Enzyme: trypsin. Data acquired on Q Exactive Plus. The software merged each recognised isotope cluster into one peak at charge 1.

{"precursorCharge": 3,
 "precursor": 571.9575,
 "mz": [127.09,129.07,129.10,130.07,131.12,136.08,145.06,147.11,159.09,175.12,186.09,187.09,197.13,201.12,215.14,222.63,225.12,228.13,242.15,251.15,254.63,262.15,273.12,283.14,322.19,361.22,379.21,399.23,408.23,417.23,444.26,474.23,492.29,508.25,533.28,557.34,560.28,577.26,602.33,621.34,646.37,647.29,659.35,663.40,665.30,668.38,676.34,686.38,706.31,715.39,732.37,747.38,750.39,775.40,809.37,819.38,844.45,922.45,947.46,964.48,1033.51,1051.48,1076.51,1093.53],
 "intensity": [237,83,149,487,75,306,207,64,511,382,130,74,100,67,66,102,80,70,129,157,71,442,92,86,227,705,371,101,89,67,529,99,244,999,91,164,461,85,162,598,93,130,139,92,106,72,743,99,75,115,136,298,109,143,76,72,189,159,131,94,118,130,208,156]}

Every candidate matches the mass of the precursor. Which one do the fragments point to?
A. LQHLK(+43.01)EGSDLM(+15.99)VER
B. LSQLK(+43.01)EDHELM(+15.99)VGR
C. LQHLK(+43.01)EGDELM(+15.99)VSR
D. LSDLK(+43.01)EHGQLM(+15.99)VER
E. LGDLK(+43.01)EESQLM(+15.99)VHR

Option C, LQHLK(+43.01)EGDELM(+15.99)VSR. Matches among the b and y ions: 7 for A, 2 for B, 14 for C, 2 for D and 2 for E.

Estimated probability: 90%
Annotated peaks:
508.25: y4+
361.22: y3+
621.34: y5+
444.26: y4-CH4SO+
262.15: y2+
175.12: y1+
379.21: b3+
492.29: b4+
1076.51: b9-NH3+
557.34: y5-CH4SO+
251.15: internal HL
1093.53: b9+
775.40: b6-NH3+
732.37: y6-H2O+
947.46: b8-NH3+
1051.48: y9+
242.15: b2+
750.39: y6+
222.63: y4-CH4SO++
474.23: b8-NH3++
686.38: y6-CH4SO+
964.48: b8+
646.37: b5-NH3+
663.40: b5+
225.12: b2-NH3+
254.63: y4++